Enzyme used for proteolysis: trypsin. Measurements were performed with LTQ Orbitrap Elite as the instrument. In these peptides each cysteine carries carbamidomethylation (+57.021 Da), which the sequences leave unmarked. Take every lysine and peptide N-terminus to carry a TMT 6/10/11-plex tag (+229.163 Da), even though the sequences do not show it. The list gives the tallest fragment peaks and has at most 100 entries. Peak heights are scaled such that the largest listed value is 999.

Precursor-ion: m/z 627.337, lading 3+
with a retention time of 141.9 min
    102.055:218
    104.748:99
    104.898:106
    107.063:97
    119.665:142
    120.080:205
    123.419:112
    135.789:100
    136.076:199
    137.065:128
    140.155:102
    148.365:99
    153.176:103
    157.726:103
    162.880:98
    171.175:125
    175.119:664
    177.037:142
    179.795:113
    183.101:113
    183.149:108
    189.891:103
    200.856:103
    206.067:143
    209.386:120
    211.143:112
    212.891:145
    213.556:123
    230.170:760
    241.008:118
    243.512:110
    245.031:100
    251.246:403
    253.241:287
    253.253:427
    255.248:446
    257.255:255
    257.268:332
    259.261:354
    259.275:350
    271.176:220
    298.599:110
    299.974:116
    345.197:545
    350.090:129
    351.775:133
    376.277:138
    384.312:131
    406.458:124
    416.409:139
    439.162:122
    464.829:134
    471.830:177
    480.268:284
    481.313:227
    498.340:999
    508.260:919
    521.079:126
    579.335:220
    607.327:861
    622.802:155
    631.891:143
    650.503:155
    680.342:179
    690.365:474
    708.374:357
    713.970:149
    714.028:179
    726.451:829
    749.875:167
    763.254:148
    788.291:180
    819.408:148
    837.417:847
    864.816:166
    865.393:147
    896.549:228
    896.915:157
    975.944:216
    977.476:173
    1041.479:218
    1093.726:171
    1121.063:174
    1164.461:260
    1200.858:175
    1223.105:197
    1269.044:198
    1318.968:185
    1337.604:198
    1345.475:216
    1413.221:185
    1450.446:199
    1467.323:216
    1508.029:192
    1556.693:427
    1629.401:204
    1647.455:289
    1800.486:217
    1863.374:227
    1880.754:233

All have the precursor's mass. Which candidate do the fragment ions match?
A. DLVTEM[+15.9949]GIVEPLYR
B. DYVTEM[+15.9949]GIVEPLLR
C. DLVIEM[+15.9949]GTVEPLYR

B fits best. In terms of matched b and y ions, the counts are 2 for A, 10 for B and 2 for C.

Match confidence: 99%
Fragment annotation:
  175.119 y1
  498.340 y4
  726.451 y6
  896.549 y8
  345.197 b1
  508.260 b2
  607.327 b3
  708.374 b4
  837.417 b5
  1041.479 b7
  271.176 y2-NH3
  481.313 y4-NH3
  690.365 b4-H2O
  819.408 b5-H2O
  977.476 b7-CH4SO
  480.268 a2
  579.335 a3
  102.055 imm E
  136.076 imm Y
  230.170 cleaved tag